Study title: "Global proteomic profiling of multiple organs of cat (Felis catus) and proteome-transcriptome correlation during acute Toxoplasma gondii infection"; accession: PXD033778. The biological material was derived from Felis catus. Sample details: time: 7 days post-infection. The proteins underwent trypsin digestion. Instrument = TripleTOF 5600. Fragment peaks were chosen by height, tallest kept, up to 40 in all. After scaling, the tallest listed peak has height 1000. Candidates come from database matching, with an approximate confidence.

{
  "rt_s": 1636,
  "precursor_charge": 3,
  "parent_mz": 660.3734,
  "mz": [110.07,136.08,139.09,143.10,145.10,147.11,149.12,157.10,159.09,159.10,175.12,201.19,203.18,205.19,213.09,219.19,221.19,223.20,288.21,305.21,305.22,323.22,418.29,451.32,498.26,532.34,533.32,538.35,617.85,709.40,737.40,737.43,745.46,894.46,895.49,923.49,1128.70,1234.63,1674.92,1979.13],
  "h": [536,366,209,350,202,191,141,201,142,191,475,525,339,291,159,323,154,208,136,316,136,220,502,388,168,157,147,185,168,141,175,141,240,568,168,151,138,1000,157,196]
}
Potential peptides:
1. [iTRAQ8plex]-IVIDPSRPVAEWHR 90%
Modified residues: an iTRAQ 8-plex tag on the N-terminus | Chemical formula: C83[13C]7H143N26[15N]O23 | Theoretical neutral mass: 1978.1055 Da | Mass error: -3.6 ppm | Intensity explained: 34% | Species: Felis catus
Assignments: 175.12 [y1+] | 498.26 [y3+] | 894.46 [y7+] | 1234.63 [y10+] | 418.29 [b1+] | 745.46 [b4+] | 110.07 [imm(H)] | 159.09 [imm(W)]